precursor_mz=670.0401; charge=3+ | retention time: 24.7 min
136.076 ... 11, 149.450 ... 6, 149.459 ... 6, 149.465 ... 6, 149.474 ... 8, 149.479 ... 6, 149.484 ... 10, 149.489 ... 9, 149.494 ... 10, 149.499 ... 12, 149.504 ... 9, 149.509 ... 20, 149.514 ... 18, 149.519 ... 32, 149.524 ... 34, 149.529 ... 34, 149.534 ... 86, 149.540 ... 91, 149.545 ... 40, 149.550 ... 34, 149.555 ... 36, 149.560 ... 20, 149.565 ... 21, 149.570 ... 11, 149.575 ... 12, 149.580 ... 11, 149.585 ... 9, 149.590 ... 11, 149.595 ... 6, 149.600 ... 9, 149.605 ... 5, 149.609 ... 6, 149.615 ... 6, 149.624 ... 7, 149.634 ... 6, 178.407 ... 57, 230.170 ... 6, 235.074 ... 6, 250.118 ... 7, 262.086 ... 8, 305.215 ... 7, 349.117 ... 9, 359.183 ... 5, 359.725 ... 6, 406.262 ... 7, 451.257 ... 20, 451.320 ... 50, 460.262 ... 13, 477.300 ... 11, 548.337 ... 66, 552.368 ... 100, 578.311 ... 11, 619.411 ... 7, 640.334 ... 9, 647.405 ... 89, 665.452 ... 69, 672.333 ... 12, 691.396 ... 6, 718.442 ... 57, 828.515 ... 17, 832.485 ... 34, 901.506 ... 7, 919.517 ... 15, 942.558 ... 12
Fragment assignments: 552.368: y2, 647.405: b4, 665.452: y3, 548.337: b3, 718.442: b5, 451.320: y1, 832.485: b6, 828.515: y4, 919.517: b7, 942.558: y5, 477.300: b2, 136.076: immonium Y, 349.117: int. NSM[Oxidation], 901.506: b7-18, 406.262: b1, 619.411: a4, 305.215: intact tag
Match: [TMTpro]-TAAVANSM[Oxidation]NYLTK[TMTpro]
Estimated probability: 0.99
Formula: C75[13C]14H148N18[15N]4O27S | Calculated mass: 2007.0956 Da | Intensity explained: 41% | Bond coverage: 12 of 12 | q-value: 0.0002 | Source protein: UDP-glucose:glycoprotein glucosyltransferase 1 (UGGT1, Q9NYU2) | Residues: 732-744 | Organism: Homo sapiens

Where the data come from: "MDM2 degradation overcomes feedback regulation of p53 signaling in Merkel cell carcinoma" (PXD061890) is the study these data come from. Origin (species): Homo sapiens. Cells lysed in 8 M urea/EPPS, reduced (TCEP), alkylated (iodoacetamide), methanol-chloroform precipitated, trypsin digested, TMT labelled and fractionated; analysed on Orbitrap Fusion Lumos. The sample was digested using trypsin. Instrument: Orbitrap Fusion Lumos (fragmentation by HCD).